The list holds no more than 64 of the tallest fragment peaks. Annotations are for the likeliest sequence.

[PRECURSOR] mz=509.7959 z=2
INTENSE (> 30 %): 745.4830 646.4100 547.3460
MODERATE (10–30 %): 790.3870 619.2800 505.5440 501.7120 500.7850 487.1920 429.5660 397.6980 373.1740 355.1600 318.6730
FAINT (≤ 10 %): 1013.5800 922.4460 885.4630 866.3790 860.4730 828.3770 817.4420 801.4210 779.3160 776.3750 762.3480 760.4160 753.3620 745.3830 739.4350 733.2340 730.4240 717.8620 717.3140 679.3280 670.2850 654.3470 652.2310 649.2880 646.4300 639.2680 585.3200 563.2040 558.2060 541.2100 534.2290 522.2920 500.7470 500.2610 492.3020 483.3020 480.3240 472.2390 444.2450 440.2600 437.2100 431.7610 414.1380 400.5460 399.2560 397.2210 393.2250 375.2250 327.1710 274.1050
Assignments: 547.3460 = y5 | 646.4100 = y6 +V | 745.4830 = y7 +V | 274.1050 = b3 +GDT | 373.1740 = b4 +V | 472.2390 = b5 +V | 585.3200 = b6 +I | 355.1600 = b4-H2O | 654.3470 = b7-H2O | 444.2450 = a5 | 500.7850 = precursor-H2O^2+
Leading candidate: GDTVVISVTK
How sure: 55%
Measured neutral mass: 1017.577 Da

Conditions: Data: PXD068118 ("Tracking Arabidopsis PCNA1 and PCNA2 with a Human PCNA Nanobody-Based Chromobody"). Taxon: Arabidopsis thaliana. The study tests whether a human PCNA nanobody-based chromobody can track the two Arabidopsis PCNA isoforms, and whether AtPCNA1 and AtPCNA2 form a complex. Flower buds from plants expressing PCNA1-TagRFP and from wild-type Col-0 controls were cross-linked and immunoprecipitated with RFP-Trap beads, and the co-purified proteins were identified by mass spectrometry. Buds cross-linked with formaldehyde, nuclear extract sonicated, RFP-Trap magnetic agarose immunoprecipitation, Laemmli elution, methanol precipitation, DTT/iodoacetamide, trypsin digestion; nanoElute 2 with Aurora 25 cm C18 column, 70-min gradient, timsTOF Pro 2 DDA. The enzyme used for digestion was trypsin. Analysis was carried out on timsTOF Pro 2.